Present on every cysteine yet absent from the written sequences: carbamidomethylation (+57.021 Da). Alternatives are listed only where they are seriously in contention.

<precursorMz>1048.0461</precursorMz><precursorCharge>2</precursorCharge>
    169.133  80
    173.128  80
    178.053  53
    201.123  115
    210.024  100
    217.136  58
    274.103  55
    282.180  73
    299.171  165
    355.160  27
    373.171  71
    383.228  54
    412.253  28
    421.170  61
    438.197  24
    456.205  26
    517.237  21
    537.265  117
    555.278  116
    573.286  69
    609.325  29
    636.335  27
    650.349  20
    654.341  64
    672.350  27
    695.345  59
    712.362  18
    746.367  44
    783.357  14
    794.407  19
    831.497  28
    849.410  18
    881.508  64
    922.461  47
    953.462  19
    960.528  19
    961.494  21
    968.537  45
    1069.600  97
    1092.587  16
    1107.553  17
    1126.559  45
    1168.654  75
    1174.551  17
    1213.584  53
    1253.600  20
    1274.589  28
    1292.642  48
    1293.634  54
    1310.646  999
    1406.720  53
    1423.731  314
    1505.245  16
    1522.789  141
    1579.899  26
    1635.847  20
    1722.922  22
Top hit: GDTVSLVLPSGFQVTSNAFR - 99%
Modifications: none | Elemental formula: C93H147N25O30 | Monoisotopic mass: 2094.0746 Da | Precursor mass error: +1.5 ppm | Intensity explained: 62% | Bond coverage: 10 of 19 | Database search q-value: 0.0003 | Protein: Complement C1q-like protein 4 (LOC106566534, A0A1S3LGM9) | Protein positions: 205-224 | Measured neutral mass: 2094.078 Da | Order taken from the database: G1-T3, S5-L6, G11-F12, T15-R20
Fragment ions:
    169.133  80 [?]
    173.128  80 [internal-TV-28]
    178.053  53 [?]
    201.123  115 [internal-TV]
    210.024  100 [?]
    217.136  58 [?]
    274.103  55 [b3]
    282.180  73 [?]
    299.171  165 [?]
    355.160  27 [b4-18]
    373.171  71 [b4]
    383.228  54 [?]
    412.253  28 [?]
    421.170  61 [?]
    438.197  24 [?]
    456.205  26 [?]
    517.237  21 [internal-PSGFQ]
    537.265  117 [?]
    555.278  116 [b6-18]
    573.286  69 [b6]
    609.325  29 [?]
    636.335  27 [?]
    650.349  20 [?]
    654.341  64 [b7-18]
    672.350  27 [b7]
    695.345  59 [y6]
    712.362  18 [y13^2+]
    746.367  44 [?]
    783.357  14 [?]
    794.407  19 [y7]
    831.497  28 [?]
    849.410  18 [?]
    881.508  64 [?]
    922.461  47 [y8]
    953.462  19 [?]
    960.528  19 [?]
    961.494  21 [?]
    968.537  45 [?]
    1069.600  97 [?]
    1092.587  16 [?]
    1107.553  17 [?]
    1126.559  45 [y10]
    1168.654  75 [?]
    1174.551  17 [?]
    1213.584  53 [y11]
    1253.600  20 [?]
    1274.589  28 [?]
    1292.642  48 [y12-18]
    1293.634  54 [y12-17]
    1310.646  999 [y12]
    1406.720  53 [y13-17]
    1423.731  314 [y13]
    1505.245  16 [?]
    1522.789  141 [y14]
    1579.899  26 [?]
    1635.847  20 [?]
    1722.922  22 [y16]

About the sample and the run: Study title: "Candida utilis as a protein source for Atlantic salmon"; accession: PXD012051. Organism(s): Salmo salar. The sample: material: blood plasma. Peptides were generated by digestion with trypsin. Acquired on Q Exactive.